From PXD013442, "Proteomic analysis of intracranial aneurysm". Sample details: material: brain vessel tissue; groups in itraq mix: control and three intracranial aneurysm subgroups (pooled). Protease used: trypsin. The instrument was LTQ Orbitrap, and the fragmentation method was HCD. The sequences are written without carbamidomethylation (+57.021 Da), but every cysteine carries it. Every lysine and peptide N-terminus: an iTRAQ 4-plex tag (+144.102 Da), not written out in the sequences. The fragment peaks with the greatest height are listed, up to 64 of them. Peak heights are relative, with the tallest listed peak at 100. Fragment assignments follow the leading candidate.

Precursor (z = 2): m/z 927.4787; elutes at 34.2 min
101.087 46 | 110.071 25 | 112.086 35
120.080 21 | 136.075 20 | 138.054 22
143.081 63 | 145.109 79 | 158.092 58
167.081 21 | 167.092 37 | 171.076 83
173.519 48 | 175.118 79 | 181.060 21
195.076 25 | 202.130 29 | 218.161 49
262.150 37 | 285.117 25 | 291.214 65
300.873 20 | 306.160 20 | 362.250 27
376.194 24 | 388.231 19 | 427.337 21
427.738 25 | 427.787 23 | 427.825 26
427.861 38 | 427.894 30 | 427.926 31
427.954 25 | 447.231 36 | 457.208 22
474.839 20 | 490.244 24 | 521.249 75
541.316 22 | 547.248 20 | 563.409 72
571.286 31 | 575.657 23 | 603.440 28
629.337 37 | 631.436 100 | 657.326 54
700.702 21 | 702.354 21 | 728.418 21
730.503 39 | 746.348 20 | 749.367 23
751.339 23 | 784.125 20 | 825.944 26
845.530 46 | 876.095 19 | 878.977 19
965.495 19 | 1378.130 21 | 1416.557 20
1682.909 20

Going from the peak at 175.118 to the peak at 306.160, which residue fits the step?
The gap amounts to 131.042; the matching residue is methionine (M) at residue mass 131.040.

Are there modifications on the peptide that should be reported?
Negative.

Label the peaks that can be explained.
175.118 [y1] | 306.160 [y2] | 521.249 [y4] | 751.339 [y6] | 631.436 [b3] | 730.503 [b4] | 845.530 [b5] | 158.092 [y1-NH3] | 218.161 [a1] | 603.440 [a3] | 112.086 [immonium R-NH3] | 145.109 [whole tag]

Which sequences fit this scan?
TLKVDEETENTMR
Certainty: very high

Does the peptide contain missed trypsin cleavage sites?
Cleavage did not occur after K3; the total is 1.

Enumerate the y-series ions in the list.
y1, y2, y4 and y6.

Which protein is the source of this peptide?
Collagen alpha-1(XII) chain (COL12A1, Q99715), residues 1001 to 1013.